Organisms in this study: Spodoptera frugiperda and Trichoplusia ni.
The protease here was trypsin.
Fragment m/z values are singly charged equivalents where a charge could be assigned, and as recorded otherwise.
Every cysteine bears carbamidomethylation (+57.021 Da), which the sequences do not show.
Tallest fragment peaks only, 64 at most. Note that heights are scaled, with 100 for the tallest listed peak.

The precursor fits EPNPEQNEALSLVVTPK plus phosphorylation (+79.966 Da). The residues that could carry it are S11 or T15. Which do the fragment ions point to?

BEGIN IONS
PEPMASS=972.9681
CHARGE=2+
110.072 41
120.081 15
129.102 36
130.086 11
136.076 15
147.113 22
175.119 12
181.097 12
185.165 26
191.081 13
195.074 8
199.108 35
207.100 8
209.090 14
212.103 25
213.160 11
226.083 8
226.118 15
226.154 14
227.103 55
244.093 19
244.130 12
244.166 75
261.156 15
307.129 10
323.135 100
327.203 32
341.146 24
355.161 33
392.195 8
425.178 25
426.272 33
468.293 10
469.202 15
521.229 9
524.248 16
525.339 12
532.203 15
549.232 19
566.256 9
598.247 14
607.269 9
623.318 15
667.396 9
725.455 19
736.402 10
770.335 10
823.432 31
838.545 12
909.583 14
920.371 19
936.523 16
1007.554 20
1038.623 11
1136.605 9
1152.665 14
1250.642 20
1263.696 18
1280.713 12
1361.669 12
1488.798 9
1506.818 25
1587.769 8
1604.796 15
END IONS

y3 at 425.178, y4 at 524.248 and y5 at 623.318 can be matched with the modification on T15, but not with it on S11. The modification is on T15: EPNPEQNEALSLVVT(ph)PK.

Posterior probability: 99%
Peak identities:
147.11 y1
244.17 y2
425.18 y3
524.25 y4
623.32 y5
736.40 y6
823.43 y7
936.52 y8
1007.55 y9
1136.61 y10
1250.64 y11
1604.80 y14
227.10 b2
341.15 b3
129.10 y1-H2O
130.09 y1-NH3
226.15 y2-H2O
327.20 y3-H3PO4
426.27 y4-H3PO4
525.34 y5-H3PO4
725.46 y7-H3PO4
838.55 y8-H3PO4
909.58 y9-H3PO4
1038.62 y10-H3PO4
1152.67 y11-H3PO4
1280.71 y12-H3PO4
1361.67 y12-NH3
1506.82 y14-H3PO4
1587.77 y14-NH3
209.09 b2-H2O
323.14 b3-H2O
549.23 b5-H2O
920.37 b8-H2O
199.11 a2
185.17 int LV-CO
212.10 int PN
213.16 int LV
226.08 int NE-H2O
244.09 int NE
355.16 int PEQ
469.20 int NPEQ
566.26 int PNPEQ
598.25 int PEQNE